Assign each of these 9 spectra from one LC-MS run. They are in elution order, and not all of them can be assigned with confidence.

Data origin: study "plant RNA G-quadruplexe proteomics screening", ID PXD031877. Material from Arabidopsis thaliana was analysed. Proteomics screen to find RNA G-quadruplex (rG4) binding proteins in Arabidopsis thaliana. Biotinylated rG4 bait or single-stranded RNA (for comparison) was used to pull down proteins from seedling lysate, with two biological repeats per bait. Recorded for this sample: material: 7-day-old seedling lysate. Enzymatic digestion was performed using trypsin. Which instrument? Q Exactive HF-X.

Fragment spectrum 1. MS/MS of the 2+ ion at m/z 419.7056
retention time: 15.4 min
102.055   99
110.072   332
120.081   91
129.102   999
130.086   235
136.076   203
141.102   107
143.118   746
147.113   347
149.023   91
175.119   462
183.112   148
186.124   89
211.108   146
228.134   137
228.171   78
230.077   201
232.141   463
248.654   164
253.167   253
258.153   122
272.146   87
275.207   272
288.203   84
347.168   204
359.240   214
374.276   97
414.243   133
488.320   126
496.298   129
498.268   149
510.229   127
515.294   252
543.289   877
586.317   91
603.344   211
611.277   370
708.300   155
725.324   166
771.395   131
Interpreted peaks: {"imm Y": 136.076, "y1": 175.119, "b2-NH3": 211.108, "b2": 228.134, "y2": 232.141, "y3": 347.168, "y4": 510.229, "y5": 611.277, "y6-NH3": 708.300, "y6": 725.324}
Best candidate: LNTYDGR, probability 0.99
Error: -1.7 ppm | Explained intensity: 26% | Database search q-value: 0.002

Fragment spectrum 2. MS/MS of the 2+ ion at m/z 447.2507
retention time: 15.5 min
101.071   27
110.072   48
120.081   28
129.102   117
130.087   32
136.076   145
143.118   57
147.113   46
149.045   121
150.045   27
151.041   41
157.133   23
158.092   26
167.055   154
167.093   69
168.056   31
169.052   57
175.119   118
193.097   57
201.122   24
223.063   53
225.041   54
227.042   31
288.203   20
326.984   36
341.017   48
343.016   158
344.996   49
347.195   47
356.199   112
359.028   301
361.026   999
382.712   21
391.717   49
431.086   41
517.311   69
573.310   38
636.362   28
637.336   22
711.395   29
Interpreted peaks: {"imm H": 110.072, "y1-NH3": 158.092, "y1": 175.119, "b2": 201.122, "y2": 288.203, "y5++": 347.195}
Best candidate: ISPH[Carbamidomethyl]NLR, probability 0.30; alternatively AGSRSFLR, probability 0.10

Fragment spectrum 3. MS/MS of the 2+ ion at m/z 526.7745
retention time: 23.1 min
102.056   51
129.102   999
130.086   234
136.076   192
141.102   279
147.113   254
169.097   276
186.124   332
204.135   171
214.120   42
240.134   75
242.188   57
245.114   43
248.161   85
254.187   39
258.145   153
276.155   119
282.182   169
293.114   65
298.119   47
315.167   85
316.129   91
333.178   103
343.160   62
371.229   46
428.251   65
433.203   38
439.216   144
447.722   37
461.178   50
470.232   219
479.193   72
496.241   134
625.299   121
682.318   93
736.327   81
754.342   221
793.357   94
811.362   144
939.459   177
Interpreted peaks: {"imm E": 102.056, "y1-H2O": 129.102, "y1-NH3": 130.086, "imm Y": 136.076, "y1": 147.113, "b2": 242.188, "y2-H2O": 315.167, "y2": 333.178, "b3": 371.229, "y6++": 470.232, "internal EWY": 479.193, "y3": 496.241, "y4": 682.318, "y5-H2O": 793.357, "y5": 811.362, "y6": 939.459}
Best candidate: IKEWYE[Carbamidomethyl]K, probability 0.35; alternatively IKE[Carbamidomethyl]WYEK, probability 0.30; alternatively IK[Carbamidomethyl]EWYEK, probability 0.10
Too few site-determining ions to place the modification firmly.

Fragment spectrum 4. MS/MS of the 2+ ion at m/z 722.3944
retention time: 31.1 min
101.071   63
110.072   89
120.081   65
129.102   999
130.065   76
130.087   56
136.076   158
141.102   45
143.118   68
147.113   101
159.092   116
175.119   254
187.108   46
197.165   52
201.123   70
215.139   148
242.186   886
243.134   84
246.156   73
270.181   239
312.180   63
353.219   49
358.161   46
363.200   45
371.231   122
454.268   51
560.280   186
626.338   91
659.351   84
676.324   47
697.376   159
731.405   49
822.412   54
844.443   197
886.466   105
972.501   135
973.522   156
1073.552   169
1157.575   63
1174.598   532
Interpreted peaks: {"imm Q": 101.071, "imm H": 110.072, "imm F": 120.081, "a1": 129.102, "y1": 175.119, "internal IT": 215.139, "a2": 242.186, "b2": 270.181, "y2": 312.180, "b3-H2O": 353.219, "b3": 371.231, "b4-H2O": 454.268, "y5": 626.338, "y6": 697.376, "y7": 844.443, "y8": 972.501, "y9": 1073.552, "y10-NH3": 1157.575, "y10": 1174.598}
Best candidate: [Carbamidomethyl]-VITTQFASNIHR, probability 0.30

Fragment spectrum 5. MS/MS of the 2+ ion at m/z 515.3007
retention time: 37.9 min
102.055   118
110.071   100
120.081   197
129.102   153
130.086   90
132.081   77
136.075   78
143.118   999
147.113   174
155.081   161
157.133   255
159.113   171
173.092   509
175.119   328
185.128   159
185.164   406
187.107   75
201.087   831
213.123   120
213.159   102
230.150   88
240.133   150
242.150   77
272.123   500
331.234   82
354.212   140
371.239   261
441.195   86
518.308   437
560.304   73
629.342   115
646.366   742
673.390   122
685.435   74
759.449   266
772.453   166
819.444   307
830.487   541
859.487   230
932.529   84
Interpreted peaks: {"y1-H2O": 129.102, "y1-NH3": 130.086, "a1": 143.118, "y1": 147.113, "a2": 230.150, "b2-H2O": 240.133, "y3": 331.234, "y5": 560.304, "y6": 673.390, "y7": 772.453, "y8": 859.487}
Best candidate: [Carbamidomethyl]-ISVLNDALK, probability 0.75

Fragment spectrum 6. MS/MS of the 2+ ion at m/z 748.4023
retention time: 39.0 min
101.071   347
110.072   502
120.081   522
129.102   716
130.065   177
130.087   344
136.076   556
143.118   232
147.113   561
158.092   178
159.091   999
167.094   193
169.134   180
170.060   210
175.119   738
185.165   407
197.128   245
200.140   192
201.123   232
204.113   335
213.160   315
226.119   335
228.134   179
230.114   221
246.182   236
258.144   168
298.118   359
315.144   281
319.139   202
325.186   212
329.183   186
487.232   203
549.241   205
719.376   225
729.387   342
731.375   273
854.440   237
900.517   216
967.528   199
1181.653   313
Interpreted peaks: {"imm Q": 101.071, "imm H": 110.072, "y1-H2O": 129.102, "y1-NH3": 130.087, "y1": 147.113, "imm W": 159.091, "y2": 246.182, "b2-NH3": 298.118, "b2": 315.144, "y7": 854.440, "y8": 967.528, "y10": 1181.653}
Best candidate: WQTLIEAH[Carbamidomethyl]VDVK, probability 0.25; alternatively WQTLIE[Carbamidomethyl]AHVDVK, probability 0.05
Too few site-determining ions to place the modification firmly.

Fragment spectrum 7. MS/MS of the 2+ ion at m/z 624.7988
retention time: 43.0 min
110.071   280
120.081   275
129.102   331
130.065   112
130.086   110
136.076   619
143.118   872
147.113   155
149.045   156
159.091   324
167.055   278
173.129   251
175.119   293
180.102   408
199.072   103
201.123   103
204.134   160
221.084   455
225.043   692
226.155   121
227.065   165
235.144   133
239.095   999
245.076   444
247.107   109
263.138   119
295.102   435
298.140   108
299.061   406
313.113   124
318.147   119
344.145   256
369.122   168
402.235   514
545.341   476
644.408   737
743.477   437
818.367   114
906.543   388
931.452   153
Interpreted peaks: {"y1-H2O": 129.102, "y1-NH3": 130.086, "a1": 143.118, "y1": 147.113, "imm W": 159.091, "y2": 204.134, "b2": 318.147, "y4": 402.235, "y7": 818.367, "y8": 931.452}
Best candidate: [Carbamidomethyl]-IM[Oxidation]LDWDPTGK, probability 0.75

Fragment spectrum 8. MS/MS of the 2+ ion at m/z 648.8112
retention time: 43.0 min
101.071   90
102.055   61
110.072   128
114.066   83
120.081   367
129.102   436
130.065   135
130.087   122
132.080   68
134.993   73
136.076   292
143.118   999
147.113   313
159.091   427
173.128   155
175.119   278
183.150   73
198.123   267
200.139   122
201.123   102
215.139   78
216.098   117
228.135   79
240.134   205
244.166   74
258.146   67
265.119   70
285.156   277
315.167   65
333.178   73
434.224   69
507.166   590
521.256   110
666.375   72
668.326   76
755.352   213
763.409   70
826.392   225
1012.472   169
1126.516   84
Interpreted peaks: {"imm E": 102.055, "imm F": 120.081, "y1-H2O": 129.102, "y1-NH3": 130.087, "a1": 143.118, "y1": 147.113, "imm W": 159.091, "y2-H2O": 258.146, "b2": 285.156, "y3-H2O": 315.167, "y3": 333.178, "y4": 434.224, "y5": 521.256, "y6": 668.326, "y7": 755.352, "y8": 826.392, "y9": 1012.472, "y10": 1126.516}
Best candidate: [Carbamidomethyl]-LNWASFSTGEK, probability 0.45; alternatively [Carbamidomethyl]-INWASFSTGEK, probability 0.45
The sequence fits with Ile and with Leu.

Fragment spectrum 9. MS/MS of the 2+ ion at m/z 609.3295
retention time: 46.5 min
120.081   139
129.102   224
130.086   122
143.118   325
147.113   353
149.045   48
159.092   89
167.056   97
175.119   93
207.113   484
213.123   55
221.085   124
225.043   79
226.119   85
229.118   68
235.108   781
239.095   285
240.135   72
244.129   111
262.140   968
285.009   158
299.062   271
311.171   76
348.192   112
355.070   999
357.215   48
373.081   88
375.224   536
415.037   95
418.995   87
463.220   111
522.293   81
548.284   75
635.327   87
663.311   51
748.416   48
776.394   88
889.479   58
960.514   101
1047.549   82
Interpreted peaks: {"imm F": 120.081, "a1": 143.118, "y1": 175.119, "b2-H2O": 240.135, "b3-H2O": 311.171, "y4": 548.284, "y5": 663.311, "y6": 776.394, "y7": 889.479, "y8": 960.514, "y9": 1047.549}
Best candidate: [Carbamidomethyl]-LSAIIDEFPR, probability 0.40